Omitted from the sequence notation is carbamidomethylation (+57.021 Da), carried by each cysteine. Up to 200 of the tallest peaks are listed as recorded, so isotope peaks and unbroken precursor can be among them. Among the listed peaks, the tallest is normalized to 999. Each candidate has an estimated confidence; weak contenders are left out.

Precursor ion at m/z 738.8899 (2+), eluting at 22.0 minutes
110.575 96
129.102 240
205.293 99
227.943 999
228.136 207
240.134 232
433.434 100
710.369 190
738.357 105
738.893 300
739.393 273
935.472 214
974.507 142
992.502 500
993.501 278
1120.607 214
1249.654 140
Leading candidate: GAVEKGPQYGTLEK
How sure: 0.90
Chemical formula: C65H105N17O22 | Calculated mass: 1475.7620 Da | Precursor mass error: +2.2 ppm | Matched intensity: 62% | Precursor neutral mass: 1475.765 Da
Fragment assignments: 129.10 -> y1-18 | 228.14 -> b3 | 710.37 -> y6 | 738.89 -> precursor(2+) | 739.39 -> precursor(2+)+i | 935.47 -> y8 | 974.51 -> y9-18 | 992.50 -> y9 | 993.50 -> y9+i | 1120.61 -> y10 | 1249.65 -> y11

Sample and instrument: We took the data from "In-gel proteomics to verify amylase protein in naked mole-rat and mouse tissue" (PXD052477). Species listed for the study: Mus musculus and Heterocephalus glaber. Sample details: extract: in-gel tryptic digest. Enzymatic digestion was performed using trypsin. Instrument used: Orbitrap Exploris 480. Fragmentation used: HCD.